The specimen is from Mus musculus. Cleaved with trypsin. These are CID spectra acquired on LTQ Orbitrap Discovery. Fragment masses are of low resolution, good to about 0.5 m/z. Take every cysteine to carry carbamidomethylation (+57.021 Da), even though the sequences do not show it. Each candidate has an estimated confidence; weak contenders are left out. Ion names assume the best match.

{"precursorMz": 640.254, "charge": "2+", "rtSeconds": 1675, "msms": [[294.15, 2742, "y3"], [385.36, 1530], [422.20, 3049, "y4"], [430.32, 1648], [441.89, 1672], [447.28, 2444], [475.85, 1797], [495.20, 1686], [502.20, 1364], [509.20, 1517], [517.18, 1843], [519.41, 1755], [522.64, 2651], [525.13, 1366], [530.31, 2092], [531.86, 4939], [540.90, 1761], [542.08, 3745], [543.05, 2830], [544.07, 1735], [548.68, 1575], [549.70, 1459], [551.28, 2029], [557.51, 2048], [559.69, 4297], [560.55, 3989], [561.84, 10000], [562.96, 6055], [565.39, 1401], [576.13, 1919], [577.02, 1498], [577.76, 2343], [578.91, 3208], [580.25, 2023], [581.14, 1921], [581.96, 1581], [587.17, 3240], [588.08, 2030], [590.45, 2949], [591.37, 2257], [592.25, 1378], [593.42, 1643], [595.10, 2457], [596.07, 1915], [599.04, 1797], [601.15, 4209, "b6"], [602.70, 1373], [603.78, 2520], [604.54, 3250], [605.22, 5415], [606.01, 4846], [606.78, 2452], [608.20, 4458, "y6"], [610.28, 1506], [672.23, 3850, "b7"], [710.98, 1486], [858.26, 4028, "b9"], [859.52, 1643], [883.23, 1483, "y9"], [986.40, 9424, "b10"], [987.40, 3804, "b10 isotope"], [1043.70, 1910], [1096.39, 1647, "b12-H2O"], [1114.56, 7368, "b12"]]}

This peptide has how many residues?
13 residues long.

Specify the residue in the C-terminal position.
Methionine, symbol M.

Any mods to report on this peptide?
Yes, the following: oxidation on M13.

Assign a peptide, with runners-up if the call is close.
HSGDFGADAQGAM(ox) - 99%

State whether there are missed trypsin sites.
Missed cleavages: none.

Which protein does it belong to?
Myoglobin (Mb, P04247), residues 120 to 132.